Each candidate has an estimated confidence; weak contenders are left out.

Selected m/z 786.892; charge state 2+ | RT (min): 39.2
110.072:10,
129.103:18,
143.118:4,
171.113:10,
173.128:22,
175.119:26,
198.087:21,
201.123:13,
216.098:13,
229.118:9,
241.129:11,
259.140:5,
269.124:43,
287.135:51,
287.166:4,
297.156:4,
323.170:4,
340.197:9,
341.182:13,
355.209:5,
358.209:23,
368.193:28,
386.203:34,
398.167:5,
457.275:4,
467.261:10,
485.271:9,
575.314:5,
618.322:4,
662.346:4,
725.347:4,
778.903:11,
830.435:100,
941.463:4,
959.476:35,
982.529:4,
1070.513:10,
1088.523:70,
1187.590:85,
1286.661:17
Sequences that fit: {"GGTAVVEEPASGLTER": "90%"}
Chemical formula: C65H109N19O26 | Intensity explained: 84% | Bond coverage: 9 of 15 | Precursor neutral mass: 1571.769 Da | Residues whose order the peaks leave open: G1-T3, P9-A10, G12-E15
Ions assigned: y1 = 175.119; y5 = 575.314; y6 = 662.346; y8 = 830.435; y9 = 959.476; y10 = 1088.523; y11 = 1187.590; y12 = 1286.661; b3 = 216.098; b4 = 287.135; b5 = 386.203; b6 = 485.271; y9-H2O = 941.463; y10-H2O = 1070.513; b3-H2O = 198.087; b4-H2O = 269.124; b5-H2O = 368.193; b6-H2O = 467.261; b8-H2O = 725.347; a4 = 259.140; a5 = 358.209; a6 = 457.275; int(AV-CO) = 143.118; int(AV) = 171.113; int(VE-CO) = 201.123; int(VE) = 229.118

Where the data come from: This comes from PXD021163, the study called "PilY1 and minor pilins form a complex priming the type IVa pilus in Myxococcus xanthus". Sampled organism(s): Myxococcus xanthus DK 1622. Sample details: strain: DK1622 derivative. Protease used: trypsin. The instrument was Q Exactive.